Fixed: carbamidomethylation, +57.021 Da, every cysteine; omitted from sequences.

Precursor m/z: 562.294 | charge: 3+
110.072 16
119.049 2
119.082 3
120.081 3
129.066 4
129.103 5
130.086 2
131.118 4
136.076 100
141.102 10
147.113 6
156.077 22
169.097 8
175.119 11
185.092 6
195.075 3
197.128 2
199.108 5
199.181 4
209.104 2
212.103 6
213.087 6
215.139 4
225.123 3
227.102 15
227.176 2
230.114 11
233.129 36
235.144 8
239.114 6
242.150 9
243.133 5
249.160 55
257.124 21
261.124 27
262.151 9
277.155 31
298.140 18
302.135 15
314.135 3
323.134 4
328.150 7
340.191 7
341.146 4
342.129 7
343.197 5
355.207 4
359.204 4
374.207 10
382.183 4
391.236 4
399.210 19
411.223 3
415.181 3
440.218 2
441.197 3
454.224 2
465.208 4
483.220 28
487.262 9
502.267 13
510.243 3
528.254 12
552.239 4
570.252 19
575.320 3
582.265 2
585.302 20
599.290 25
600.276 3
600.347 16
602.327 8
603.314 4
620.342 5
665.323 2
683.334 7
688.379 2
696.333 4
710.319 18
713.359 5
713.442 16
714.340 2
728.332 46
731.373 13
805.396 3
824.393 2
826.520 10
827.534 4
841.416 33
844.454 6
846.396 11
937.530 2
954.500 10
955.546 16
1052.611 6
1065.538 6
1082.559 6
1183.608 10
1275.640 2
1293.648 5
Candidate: PYLQTQLLEAEHSR, high, 99%
Monoisotopic mass: 1683.8580 Da; Share of listed intensity explained: 60%; Cleavages seen: 12 of 13; Neutral mass: 1683.860 Da; Order not shown by the fragments: P1-Y2
Explained peaks:
mz,ion
110.07,imm. H
136.08,imm. Y
175.12,y1
199.18,int LL-CO
212.10,int QT-H2O
215.14,int LE-CO
225.12,int LE-H2O
227.18,int LL
230.11,int QT
233.13,a2
242.15,int LQ
243.13,int LE
249.16,int YL-CO
261.12,b2
262.15,y2
277.16,int YL
343.20,int LQT
374.21,b3
382.18,y3-NH3
399.21,y3
502.27,b4
510.24,y4-H2O
528.25,y4
575.32,a5
582.27,y5-NH3
585.30,b5-H2O
599.29,y5
603.31,b5
710.32,y6-H2O
713.36,b6-H2O
714.34,b6-NH3
728.33,y6
731.37,b6
824.39,y7-NH3
841.42,y7
844.45,b7
954.50,y8
1065.54,y9-NH3
1082.56,y9
1183.61,y10
1293.65,y11-H2O

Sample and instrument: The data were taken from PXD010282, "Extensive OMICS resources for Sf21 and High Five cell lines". The study's record names Spodoptera frugiperda and Trichoplusia ni. Conditions of this sample: strain: Sf21; material: cells; extract: tryptic peptides, high pH reversed-phase prefractionated; method: MaxQuant Andromeda peak list, HCD FTMS. The digesting enzyme was trypsin. Fragments with a clear isotope pattern were recalculated as singly charged ions.